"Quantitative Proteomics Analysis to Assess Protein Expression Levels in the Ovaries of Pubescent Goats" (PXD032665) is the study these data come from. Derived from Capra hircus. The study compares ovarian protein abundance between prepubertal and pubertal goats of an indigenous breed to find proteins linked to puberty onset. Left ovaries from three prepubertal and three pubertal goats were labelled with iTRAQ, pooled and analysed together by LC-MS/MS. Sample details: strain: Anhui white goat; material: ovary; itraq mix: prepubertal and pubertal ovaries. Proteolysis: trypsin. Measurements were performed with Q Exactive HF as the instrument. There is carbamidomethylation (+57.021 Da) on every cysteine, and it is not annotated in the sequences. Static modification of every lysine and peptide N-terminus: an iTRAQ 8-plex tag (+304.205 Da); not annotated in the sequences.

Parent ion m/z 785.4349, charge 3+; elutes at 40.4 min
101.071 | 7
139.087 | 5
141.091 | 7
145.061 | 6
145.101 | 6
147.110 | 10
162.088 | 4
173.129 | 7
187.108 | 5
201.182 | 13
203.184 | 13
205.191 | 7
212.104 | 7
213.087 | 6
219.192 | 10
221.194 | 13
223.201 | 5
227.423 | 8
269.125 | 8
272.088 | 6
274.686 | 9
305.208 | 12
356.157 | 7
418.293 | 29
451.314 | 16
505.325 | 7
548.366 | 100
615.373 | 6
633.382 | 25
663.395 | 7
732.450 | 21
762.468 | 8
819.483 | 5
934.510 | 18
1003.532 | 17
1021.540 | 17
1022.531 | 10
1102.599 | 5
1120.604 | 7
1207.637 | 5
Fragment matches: 451.314 -> y1, 548.366 -> y2, 274.686 -> y2²⁺, 663.395 -> y3, 762.468 -> y4, 418.293 -> b1, 505.325 -> b2, 633.382 -> b3, 732.450 -> b4, 819.483 -> b5, 934.510 -> b6, 1021.540 -> b7, 1120.604 -> b8, 1207.637 -> b9, 615.373 -> b3-H2O, 1003.532 -> b7-H2O, 1102.599 -> b8-H2O, 145.061 -> int. SG, 187.108 -> int. VS, 213.087 -> int. DP, 101.071 -> imm Q, 305.208 -> whole tag
Peptide call: LSQVSDSVSGQTVVDPK, probability 99%
Formula: C87[13C]14H172N26[15N]2O35 | Monoisotopic mass: 2353.2950 Da | Error: -5.2 ppm | Bond coverage: 13 of 16 | Protein match: Pre-mRNA-processing factor 6 (PRPF6, A0A8C2NRB5) | Organism: Capra hircus | Neutral mass: 2353.283 Da | Order not fixed by the main ion series: G10-V13